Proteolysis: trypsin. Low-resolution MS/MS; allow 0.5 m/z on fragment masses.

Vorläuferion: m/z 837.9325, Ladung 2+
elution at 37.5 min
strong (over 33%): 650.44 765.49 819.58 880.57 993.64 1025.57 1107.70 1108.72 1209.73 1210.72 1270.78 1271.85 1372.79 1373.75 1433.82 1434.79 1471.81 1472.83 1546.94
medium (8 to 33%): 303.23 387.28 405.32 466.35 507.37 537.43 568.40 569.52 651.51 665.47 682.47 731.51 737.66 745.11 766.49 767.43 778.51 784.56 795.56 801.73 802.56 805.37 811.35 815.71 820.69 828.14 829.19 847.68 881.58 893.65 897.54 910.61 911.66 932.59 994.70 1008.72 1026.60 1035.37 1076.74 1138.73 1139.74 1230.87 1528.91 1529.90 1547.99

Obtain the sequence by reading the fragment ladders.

At charge 2+, a precursor m/z of 837.9325 gives a neutral mass of 1673.850 Da.

y ions in order from the C-terminus, measured from water plus a proton (19.018):
y(n) 303.23: +284.21 = a mass that would fit F + H, or H + M(+15.99), or K/Q + R
y(n) 466.35: +163.12 = Y
y(n) 537.43: +71.08 = A
y(n) 650.44: +113.01 = L/I
y(n) 765.49: +115.05 = D
y(n) 880.57: +115.08 = D
y(n) 993.64: +113.07 = L/I
y(n) 1107.70: +114.06 = N
y(n) 1270.78: +163.08 = Y
y(n) 1433.82: +163.04 = Y
y(n) 1546.94: +113.12 = L/I
Step from the last y ion to MH+: 127.92 = K/Q

For the b series, read from the N-terminus and start from a proton (1.007):
b(n) 405.32: +404.31 = unidentified residues
b(n) 568.40: +163.08 = Y
b(n) 682.47: +114.07 = N
b(n) 795.56: +113.09 = L/I
b(n) 910.61: +115.05 = D
b(n) 1025.57: +114.96 = D
b(n) 1138.73: +113.16 = L/I
b(n) 1209.73: +71.00 = A
b(n) 1372.79: +163.06 = Y
b(n) 1471.81: +99.02 = V
b(n) 1528.91: +57.10 = G
Remainder from the last b ion to MH+ minus water: 127.94 = K/Q

Calculated mass 1673.866 Da; matched peptide KLYYNLDDIAYVGK. The ladders do not distinguish L from I or K from Q.

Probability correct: 90%
Matched peaks:
m/z 303.23: y3
m/z 387.28: b3-18
m/z 405.32: b3
m/z 466.35: y4
m/z 537.43: y5
m/z 568.40: b4
m/z 650.44: y6
m/z 651.51: y6 iso1
m/z 665.47: b5-17
m/z 682.47: b5
m/z 765.49: y7
m/z 766.49: y7 iso1
m/z 778.51: b6-17
m/z 795.56: b6
m/z 880.57: y8
m/z 881.58: y8 iso1
m/z 893.65: b7-17
m/z 910.61: b7
m/z 911.66: b7 iso1
m/z 993.64: y9
m/z 994.70: y9 iso1
m/z 1025.57: b8
m/z 1026.60: b8 iso1
m/z 1107.70: y10
m/z 1108.72: y10 iso1
m/z 1138.73: b9
m/z 1139.74: b9 iso1
m/z 1209.73: b10
m/z 1210.72: b10 iso1
m/z 1270.78: y11
m/z 1271.85: y11 iso1
m/z 1372.79: b11
m/z 1373.75: b11 iso1
m/z 1433.82: y12
m/z 1434.79: y12 iso1
m/z 1471.81: b12
m/z 1472.83: b12 iso1
m/z 1528.91: b13
m/z 1546.94: y13
m/z 1547.99: y13 iso1